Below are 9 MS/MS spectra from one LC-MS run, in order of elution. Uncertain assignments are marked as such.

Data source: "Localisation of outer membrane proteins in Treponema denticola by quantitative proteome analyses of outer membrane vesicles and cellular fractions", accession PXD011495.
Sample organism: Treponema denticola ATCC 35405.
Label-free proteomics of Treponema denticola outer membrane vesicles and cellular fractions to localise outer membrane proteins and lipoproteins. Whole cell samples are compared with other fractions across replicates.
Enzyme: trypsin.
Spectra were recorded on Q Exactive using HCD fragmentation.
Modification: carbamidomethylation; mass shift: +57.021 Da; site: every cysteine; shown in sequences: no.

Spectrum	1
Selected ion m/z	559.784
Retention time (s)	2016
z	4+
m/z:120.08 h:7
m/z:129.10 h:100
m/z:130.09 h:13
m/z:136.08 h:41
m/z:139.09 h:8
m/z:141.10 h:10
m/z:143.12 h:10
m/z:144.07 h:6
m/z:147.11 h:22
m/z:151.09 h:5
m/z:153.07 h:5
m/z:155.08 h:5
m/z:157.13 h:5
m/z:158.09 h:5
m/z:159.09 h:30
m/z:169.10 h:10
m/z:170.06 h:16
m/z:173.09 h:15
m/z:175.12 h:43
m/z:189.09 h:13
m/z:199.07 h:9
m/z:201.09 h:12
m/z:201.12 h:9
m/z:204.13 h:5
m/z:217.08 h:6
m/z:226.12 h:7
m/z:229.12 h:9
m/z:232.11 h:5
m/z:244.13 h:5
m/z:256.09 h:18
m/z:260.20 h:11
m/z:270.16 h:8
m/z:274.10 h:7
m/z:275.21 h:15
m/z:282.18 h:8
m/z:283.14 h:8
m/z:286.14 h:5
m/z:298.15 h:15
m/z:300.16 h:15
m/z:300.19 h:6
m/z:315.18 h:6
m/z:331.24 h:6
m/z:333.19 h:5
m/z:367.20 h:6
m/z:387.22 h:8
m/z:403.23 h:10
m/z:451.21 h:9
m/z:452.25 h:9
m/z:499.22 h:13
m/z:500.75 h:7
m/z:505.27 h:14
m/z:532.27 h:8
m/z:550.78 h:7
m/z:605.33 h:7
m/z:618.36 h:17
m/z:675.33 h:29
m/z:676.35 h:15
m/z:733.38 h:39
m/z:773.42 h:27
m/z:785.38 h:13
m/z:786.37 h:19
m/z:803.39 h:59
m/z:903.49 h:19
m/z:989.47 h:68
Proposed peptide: AEQDKHGYVYSAIPANTDKK isolated at M+1 (0.90)
Molecular formula: C98H151N27O33; Matched intensity: 26%; Cleavages seen: 5 of 19; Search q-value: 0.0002; Measured neutral mass: 2235.107 Da (M+1 peak)
Peak labels: 129.10 (y1-H2O); 130.09 (y1-NH3); 136.08 (imm Y); 147.11 (y1); 173.09 (a2); 201.09 (b2); 275.21 (y2); 605.33 (y5); 773.42 (y7)

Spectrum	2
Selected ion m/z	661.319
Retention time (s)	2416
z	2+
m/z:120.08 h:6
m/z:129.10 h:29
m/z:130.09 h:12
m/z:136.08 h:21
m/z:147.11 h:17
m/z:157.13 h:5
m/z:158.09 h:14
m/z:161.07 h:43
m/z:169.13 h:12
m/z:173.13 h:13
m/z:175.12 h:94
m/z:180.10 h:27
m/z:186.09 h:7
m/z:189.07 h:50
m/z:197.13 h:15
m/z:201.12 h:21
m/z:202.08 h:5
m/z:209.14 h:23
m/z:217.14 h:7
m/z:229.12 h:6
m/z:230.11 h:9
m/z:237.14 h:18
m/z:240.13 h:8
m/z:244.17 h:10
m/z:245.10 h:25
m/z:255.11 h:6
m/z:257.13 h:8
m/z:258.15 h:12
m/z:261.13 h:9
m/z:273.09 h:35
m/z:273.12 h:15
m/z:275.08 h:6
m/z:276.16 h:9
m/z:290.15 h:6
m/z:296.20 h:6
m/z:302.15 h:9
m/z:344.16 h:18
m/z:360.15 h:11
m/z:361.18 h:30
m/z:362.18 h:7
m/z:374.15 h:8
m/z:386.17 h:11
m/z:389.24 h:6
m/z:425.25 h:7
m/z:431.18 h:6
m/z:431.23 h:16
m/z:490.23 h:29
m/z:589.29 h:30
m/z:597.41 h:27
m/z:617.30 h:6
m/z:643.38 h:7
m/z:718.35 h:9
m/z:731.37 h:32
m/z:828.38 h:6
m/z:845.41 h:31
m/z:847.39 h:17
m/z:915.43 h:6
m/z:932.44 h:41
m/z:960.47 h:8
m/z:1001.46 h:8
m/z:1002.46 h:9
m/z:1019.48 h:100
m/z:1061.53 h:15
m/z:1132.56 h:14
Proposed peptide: GMISSNAAVEADR isolated at M+1 (0.99)
Molecular formula: C52H89N17O21S; Matched intensity: 57%; Cleavages seen: 10 of 12; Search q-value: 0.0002; Measured neutral mass: 1320.623 Da (M+1 peak)
Peak labels: 158.09 (y1-NH3); 161.07 (a2); 173.13 (int IS-CO); 175.12 (y1); 186.09 (int NA); 189.07 (b2); 201.12 (int IS); 202.08 (int SN); 229.12 (int VE); 257.13 (int NAA); 273.12 (y2-NH3); 290.15 (y2); 302.15 (b3); 344.16 (y3-NH3); 360.15 (int SSNA); 361.18 (y3); 490.23 (y4); 589.29 (y5); 731.37 (y7); 845.41 (y8); 932.44 (y9); 1001.46 (y10-H2O); 1002.46 (y10-NH3); 1019.48 (y10); 1132.56 (y11)

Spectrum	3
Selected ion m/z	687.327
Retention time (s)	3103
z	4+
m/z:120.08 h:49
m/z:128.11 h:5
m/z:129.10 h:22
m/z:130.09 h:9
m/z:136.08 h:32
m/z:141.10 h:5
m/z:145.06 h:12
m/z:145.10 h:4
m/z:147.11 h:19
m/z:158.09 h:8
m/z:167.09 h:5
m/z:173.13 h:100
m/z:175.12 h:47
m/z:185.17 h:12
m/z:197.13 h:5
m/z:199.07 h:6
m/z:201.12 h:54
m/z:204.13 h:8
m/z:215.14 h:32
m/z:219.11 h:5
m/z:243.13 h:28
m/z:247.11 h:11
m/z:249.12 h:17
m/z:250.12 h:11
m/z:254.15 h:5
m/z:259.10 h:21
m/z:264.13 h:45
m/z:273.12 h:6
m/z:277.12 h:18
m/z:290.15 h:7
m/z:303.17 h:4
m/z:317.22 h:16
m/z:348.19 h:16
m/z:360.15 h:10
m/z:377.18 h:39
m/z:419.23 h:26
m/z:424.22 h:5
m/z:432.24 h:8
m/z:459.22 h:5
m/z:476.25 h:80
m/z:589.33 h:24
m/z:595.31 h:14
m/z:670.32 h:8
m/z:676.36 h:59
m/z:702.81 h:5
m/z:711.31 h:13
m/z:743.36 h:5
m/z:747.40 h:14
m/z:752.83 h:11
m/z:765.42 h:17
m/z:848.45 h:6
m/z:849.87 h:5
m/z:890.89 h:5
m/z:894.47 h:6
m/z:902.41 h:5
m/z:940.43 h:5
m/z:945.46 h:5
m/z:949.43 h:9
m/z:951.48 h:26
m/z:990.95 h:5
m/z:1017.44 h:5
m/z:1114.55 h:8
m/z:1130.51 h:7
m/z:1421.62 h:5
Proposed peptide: TVFEPAGKDHHSQGGSFDTASLVSDR isolated at M+1 (0.90)
Molecular formula: C117H177N35O42; Matched intensity: 54%; Cleavages seen: 10 of 25; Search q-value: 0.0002; Measured neutral mass: 2745.279 Da (M+1 peak)
Peak labels: 120.08 (imm F); 145.06 (int GS); 158.09 (y1-NH3); 173.13 (a2); 175.12 (y1); 201.12 (b2); 249.12 (int FE-CO); 273.12 (y2-NH3); 277.12 (int FE); 290.15 (y2); 348.19 (b3); 360.15 (y3-NH3); 377.18 (y3); 459.22 (b4-H2O); 476.25 (y4); 589.33 (y5); 676.36 (y6); 747.40 (y7); 848.45 (y8); 940.43 (b18-H2O^2); 949.43 (b18^2); 990.95 (b19-H2O^2)

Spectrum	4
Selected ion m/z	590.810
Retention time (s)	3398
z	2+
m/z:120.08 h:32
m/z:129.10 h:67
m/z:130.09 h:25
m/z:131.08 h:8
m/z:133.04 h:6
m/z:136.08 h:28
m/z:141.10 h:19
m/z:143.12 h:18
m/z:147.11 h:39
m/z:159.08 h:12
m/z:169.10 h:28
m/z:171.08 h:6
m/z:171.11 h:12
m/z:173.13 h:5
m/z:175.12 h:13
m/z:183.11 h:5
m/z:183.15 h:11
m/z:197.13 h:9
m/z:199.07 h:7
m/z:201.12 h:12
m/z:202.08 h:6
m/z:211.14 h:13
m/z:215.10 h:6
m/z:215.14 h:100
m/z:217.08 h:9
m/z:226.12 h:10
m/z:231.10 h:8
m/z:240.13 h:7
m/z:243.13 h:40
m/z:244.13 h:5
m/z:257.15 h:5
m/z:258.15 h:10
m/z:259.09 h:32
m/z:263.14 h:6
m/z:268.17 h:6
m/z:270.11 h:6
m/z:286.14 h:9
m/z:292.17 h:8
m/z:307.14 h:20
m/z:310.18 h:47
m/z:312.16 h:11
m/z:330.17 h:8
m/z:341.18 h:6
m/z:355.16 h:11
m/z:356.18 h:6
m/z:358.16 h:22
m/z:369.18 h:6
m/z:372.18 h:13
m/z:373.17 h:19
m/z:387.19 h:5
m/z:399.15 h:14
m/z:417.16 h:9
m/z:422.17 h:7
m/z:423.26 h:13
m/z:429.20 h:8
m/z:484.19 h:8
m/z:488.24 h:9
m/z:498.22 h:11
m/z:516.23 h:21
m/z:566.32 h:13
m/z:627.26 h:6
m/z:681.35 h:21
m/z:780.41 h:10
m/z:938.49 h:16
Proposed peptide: IESAVDE(me)IYK (0.90)
Molecular formula: C53H85N11O19; Matched intensity: 54%; Cleavages seen: 8 of 9; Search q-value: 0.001; Measured neutral mass: 1179.605 Da
Peak labels: 129.10 (y1-H2O); 130.09 (y1-NH3); 136.08 (imm Y); 147.11 (y1); 215.14 (a2); 240.13 (int SAV-H2O); 243.13 (b2); 258.15 (int SAV); 286.14 (int AVD); 292.17 (y2-H2O); 310.18 (y2); 312.16 (b3-H2O); 330.17 (b3); 341.18 (y5^2); 358.16 (int VDE(me)); 372.18 (int DE(me)I); 373.17 (int SAVD); 387.19 (int ESAV); 423.26 (y3); 566.32 (y4); 681.35 (y5); 780.41 (y6); 938.49 (y8)

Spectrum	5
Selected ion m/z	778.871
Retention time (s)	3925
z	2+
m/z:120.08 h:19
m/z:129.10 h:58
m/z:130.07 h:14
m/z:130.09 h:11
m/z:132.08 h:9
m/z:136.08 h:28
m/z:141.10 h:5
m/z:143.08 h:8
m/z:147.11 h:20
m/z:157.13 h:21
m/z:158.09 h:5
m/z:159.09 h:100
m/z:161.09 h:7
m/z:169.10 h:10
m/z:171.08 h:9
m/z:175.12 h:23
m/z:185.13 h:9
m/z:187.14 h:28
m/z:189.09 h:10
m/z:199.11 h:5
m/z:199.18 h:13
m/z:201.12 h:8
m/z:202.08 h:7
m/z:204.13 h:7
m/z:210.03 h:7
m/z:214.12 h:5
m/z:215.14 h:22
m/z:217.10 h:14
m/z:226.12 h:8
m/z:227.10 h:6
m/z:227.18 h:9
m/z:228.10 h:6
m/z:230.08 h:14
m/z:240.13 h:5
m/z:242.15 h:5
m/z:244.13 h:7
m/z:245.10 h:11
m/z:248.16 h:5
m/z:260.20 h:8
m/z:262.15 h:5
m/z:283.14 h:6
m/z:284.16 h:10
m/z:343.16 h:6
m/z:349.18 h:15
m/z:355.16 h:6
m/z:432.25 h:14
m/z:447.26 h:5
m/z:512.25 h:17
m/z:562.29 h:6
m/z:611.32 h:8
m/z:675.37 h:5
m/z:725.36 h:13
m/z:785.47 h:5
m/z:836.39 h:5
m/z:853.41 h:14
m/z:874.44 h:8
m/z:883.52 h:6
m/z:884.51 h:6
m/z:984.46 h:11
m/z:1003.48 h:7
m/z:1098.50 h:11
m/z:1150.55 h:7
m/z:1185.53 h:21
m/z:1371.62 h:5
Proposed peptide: ALWSNMQNVYSSR isolated at M+1 (0.99)
Molecular formula: C67H102N20O21S; Matched intensity: 40%; Cleavages seen: 11 of 12; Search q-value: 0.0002; Measured neutral mass: 1555.727 Da (M+1 peak)
Peak labels: 136.08 (imm Y); 157.13 (a2); 158.09 (y1-NH3); 159.09 (imm W); 175.12 (y1); 185.13 (b2); 262.15 (y2); 349.18 (y3); 512.25 (y4); 611.32 (y5); 725.36 (y6); 836.39 (y7-NH3); 853.41 (y7); 984.46 (y8); 1098.50 (y9); 1185.53 (y10); 1371.62 (y11)

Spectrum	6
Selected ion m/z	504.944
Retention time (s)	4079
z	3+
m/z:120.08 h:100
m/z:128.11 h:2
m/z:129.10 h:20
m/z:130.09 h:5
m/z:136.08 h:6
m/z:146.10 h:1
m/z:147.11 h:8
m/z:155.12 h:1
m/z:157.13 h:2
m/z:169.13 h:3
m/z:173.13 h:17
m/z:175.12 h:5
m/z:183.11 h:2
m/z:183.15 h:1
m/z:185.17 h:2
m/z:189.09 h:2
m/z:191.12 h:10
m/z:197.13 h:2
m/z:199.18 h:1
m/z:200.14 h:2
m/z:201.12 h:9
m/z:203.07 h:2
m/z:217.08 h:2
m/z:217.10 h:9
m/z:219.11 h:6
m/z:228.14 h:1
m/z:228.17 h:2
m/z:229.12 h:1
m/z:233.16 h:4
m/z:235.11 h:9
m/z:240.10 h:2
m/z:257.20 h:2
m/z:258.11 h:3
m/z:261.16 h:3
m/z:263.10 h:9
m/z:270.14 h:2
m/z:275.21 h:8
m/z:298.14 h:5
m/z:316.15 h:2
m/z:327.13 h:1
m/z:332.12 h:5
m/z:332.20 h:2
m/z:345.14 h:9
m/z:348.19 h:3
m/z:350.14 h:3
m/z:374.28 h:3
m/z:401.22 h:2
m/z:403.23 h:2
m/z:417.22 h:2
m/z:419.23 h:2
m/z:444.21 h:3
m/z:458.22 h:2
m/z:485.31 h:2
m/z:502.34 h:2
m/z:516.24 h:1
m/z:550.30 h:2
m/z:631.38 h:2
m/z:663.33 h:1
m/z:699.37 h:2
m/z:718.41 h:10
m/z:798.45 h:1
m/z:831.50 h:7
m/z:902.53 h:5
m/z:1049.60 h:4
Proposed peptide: FDSIFALSEQVKK isolated at M+1 (0.99)
Molecular formula: C70H110N16O21; Matched intensity: 85%; Cleavages seen: 11 of 12; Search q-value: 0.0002; Measured neutral mass: 1511.810 Da (M+1 peak)
Peak labels: 120.08 (imm F); 129.10 (y1-H2O); 130.09 (y1-NH3); 147.11 (y1); 173.13 (int SI-CO); 183.11 (int SI-H2O); 189.09 (int SE-CO); 191.12 (int FA-CO); 200.14 (int QV-CO); 201.12 (int SI); 203.07 (int DS); 217.08 (int SE); 219.11 (int FA); 228.14 (int QV); 228.17 (int VK); 233.16 (int IF-CO); 235.11 (a2); 240.10 (int EQ-H2O); 257.20 (y2-H2O); 258.11 (int EQ); 261.16 (int IF); 263.10 (b2); 275.21 (y2); 298.14 (int DSI-H2O); 316.15 (int DSI); 327.13 (int SEQ-H2O); 332.12 (b3-H2O); 332.20 (int IFA); 345.14 (int SEQ); 348.19 (int SIF); 350.14 (b3); 374.28 (y3); 419.23 (int SIFA); 444.21 (int SEQV); 458.22 (int LSEQ); 485.31 (y4-NH3); 502.34 (y4); 631.38 (y5); 718.41 (y6); 831.50 (y7); 902.53 (y8); 1049.60 (y9)

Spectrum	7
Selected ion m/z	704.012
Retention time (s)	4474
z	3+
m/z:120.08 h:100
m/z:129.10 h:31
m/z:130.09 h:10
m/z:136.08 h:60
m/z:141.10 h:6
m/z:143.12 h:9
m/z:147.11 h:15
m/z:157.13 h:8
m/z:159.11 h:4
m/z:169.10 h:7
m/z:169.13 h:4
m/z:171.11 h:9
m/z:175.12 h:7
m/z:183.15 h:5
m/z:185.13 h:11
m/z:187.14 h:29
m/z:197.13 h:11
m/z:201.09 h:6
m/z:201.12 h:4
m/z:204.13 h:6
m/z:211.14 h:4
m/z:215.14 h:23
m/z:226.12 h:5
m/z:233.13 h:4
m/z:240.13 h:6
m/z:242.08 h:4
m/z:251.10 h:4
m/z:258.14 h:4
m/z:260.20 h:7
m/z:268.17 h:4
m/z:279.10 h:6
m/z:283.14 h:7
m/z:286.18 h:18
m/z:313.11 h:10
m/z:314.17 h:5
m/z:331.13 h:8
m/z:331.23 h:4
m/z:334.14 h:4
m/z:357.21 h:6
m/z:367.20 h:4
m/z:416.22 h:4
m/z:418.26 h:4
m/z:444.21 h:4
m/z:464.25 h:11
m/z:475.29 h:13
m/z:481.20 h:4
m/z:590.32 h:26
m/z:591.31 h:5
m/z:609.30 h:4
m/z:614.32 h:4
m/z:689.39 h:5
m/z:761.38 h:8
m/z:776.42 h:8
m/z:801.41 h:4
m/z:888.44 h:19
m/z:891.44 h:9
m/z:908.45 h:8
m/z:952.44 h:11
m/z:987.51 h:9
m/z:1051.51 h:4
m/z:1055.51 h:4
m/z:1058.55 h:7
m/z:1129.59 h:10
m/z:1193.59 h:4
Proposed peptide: VAEKADFFFYDSVN(deam)GSAIK isolated at M+1 (0.90)
Molecular formula: C98H141N21O31; Matched intensity: 59%; Cleavages seen: 13 of 18; Measured neutral mass: 2109.014 Da (M+1 peak)
Peak labels: 120.08 (imm F); 129.10 (y1-H2O); 130.09 (y1-NH3); 136.08 (imm Y); 143.12 (a2); 147.11 (y1); 157.13 (int AI-CO); 171.11 (b2); 185.13 (int AI); 201.09 (int AE); 201.12 (y4-NH3^2); 240.13 (int EK-H2O); 251.10 (int YD-CO); 258.14 (int EK); 260.20 (y2); 279.10 (int YD); 331.13 (int N(deam)GSA); 331.23 (y3); 334.14 (int ADF); 418.26 (y4); 444.21 (int EKAD); 475.29 (y5); 590.32 (y6); 689.39 (y7); 761.38 (b7); 776.42 (y8); 891.44 (y9); 908.45 (b8); 1055.51 (b9)

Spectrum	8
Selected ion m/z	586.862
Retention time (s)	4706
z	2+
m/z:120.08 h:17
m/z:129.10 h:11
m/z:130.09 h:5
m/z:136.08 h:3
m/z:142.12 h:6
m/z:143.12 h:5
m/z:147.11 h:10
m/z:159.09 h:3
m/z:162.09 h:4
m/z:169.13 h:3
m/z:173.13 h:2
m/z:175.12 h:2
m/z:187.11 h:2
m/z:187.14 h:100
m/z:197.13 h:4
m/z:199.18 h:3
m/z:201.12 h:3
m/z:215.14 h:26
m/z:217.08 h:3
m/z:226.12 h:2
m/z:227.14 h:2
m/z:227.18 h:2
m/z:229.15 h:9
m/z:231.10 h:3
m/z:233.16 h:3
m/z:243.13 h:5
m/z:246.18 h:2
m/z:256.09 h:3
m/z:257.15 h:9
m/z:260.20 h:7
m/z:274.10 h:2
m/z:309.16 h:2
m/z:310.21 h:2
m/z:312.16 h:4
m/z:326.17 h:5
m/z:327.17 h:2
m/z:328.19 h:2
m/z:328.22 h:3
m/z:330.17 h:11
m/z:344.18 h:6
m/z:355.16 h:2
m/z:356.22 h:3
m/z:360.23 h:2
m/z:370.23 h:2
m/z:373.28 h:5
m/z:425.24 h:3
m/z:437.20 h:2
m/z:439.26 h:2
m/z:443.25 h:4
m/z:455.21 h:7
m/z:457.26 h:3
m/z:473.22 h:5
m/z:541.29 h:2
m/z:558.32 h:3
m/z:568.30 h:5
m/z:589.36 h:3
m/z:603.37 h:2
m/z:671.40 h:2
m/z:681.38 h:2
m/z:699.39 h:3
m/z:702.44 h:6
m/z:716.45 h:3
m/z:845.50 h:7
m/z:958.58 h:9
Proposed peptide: TILELSE(me)LIK (0.70) / TILE(me)LSELIK (0.15)
Measured neutral mass: 1171.709 Da
Peak labels, taking the likeliest candidate: 129.10 (y1-H2O); 130.09 (y1-NH3); 147.11 (y1); 173.13 (int LS-CO); 187.14 (a2); 197.13 (b2-H2O); 199.18 (int IL-CO); 201.12 (int LS); 215.14 (b2); 227.18 (int IL); 229.15 (int E(me)L-CO); 231.10 (int SE(me)); 243.13 (int LE); 257.15 (int E(me)L); 260.20 (y2); 310.21 (b3-H2O); 312.16 (int ELS-H2O); 326.17 (int LSE(me)-H2O); 328.22 (b3); 330.17 (int ELS); 344.18 (int LSE(me)); 370.23 (int E(me)LI); 373.28 (y3); 439.26 (b4-H2O); 443.25 (int LELS); 457.26 (b4); 473.22 (int ELSE(me)); 603.37 (y5); 716.45 (y6); 845.50 (y7); 958.58 (y8)

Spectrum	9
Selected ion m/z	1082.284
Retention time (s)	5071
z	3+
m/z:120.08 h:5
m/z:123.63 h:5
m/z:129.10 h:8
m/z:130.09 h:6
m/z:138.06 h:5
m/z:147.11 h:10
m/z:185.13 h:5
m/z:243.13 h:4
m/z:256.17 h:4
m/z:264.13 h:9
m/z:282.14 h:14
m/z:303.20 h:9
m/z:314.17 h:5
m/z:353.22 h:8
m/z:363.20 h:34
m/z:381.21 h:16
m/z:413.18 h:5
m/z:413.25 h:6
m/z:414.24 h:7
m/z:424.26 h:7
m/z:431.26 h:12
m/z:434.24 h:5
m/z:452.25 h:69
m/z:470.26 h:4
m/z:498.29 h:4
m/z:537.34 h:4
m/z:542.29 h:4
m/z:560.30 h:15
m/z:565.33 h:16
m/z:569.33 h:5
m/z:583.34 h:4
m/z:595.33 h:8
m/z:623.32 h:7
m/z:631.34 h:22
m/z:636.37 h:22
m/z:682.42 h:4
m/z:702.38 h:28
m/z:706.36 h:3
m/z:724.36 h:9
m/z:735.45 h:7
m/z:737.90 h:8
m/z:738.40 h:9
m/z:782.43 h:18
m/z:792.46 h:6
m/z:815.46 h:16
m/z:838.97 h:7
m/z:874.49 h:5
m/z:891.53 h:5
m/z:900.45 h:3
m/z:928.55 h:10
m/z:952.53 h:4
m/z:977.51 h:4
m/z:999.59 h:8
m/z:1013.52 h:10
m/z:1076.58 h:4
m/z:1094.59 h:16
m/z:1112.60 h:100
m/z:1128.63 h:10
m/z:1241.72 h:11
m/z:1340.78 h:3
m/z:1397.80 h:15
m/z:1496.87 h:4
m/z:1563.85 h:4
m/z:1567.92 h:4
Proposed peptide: EPFGPLTGTLVPPSVAIAVGVIEALLAAEQGVK isolated at M+1 (0.99)
Molecular formula: C150H247N35O44; Matched intensity: 72%; Cleavages seen: 19 of 32; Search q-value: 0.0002; Measured neutral mass: 3243.830 Da (M+1 peak)
Peak labels: 120.08 (imm F); 129.10 (y1-H2O); 130.09 (y1-NH3); 147.11 (y1); 185.13 (int AI); 243.13 (int IE); 256.17 (int AIA); 264.13 (int PPS-H2O); 282.14 (int PPS); 303.20 (y3); 314.17 (int IEA); 381.21 (int VPPS); 413.18 (b4-H2O); 414.24 (y4-NH3); 431.26 (y4); 452.25 (int PPSVA); 470.26 (int PLTGT); 542.29 (y5-H2O); 560.30 (y5); 565.33 (int PPSVAI); 583.34 (int PLTGTL); 623.32 (b6-H2O); 631.34 (y6); 702.38 (y7); 724.36 (b7-H2O); 815.46 (y8); 900.45 (b9); 928.55 (y9); 999.59 (y10); 1013.52 (b10); 1094.59 (b11-H2O); 1112.60 (b11); 1128.63 (y11); 1241.72 (y12); 1340.78 (y13); 1397.80 (y14); 1496.87 (y15); 1563.85 (b16); 1567.92 (y16)